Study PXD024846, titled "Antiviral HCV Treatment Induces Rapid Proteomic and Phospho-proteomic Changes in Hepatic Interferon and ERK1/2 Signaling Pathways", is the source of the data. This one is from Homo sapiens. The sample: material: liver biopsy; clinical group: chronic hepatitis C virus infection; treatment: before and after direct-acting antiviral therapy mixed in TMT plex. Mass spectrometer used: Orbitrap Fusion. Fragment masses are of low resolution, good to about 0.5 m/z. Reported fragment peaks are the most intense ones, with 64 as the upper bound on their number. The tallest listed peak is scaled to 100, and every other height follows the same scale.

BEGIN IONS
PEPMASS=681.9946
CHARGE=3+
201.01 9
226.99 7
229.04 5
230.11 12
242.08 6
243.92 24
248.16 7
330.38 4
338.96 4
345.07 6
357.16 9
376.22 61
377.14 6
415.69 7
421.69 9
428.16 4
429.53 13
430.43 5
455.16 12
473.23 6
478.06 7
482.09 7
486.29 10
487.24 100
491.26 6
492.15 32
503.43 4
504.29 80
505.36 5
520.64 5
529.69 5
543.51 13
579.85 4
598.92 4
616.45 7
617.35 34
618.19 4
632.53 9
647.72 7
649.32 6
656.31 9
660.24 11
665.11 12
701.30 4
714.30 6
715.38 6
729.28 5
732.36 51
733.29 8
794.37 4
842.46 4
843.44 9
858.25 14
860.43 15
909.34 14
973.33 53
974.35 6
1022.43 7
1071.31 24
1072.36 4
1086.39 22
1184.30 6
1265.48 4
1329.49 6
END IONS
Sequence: (tmt)-DM(ox)PAS(ph)EDLQDLQK(tmt), 99%
Mods: a TMT 6/10/11-plex tag on the N-terminus, oxidation on M2, phosphorylation on S5 and a TMT 6/10/11-plex tag on K13
Elemental formula: C77[13C]8H141N18[15N]2O33PS
Error: -0.9 ppm
Share of listed intensity explained: 71%
From protein: Selenoprotein P (SELENOP, P49908)
Species: Homo sapiens
Residues the ladder does not order: P3-A4, S5-D7
What each peak is: b1 = 345.07, y1 = 376.22, y1 isotope = 377.14, b6-H3PO4 2+ = 429.53, y2-H2O = 486.29, y6 2+ or b7-H3PO4 2+ = 487.24, b2 = 492.15, y2 = 504.29, y2 isotope = 505.36, b8-H3PO4 2+ = 543.51, y3 = 617.35, y3 isotope = 618.19, b9-H2O 2+ = 647.72, b4 = 660.24, b10-H3PO4 2+ = 665.11, b5-H3PO4 = 729.28, y4 = 732.36, y4 isotope = 733.29, y5-H2O = 842.46, y5-NH3 = 843.44, b6-H3PO4 = 858.25, y5 = 860.43, b7-H3PO4 or y6 = 973.33, b7 = 1071.31, b7 isotope = 1072.36, b8-H3PO4 = 1086.39, b8 = 1184.30, b10-H3PO4 = 1329.49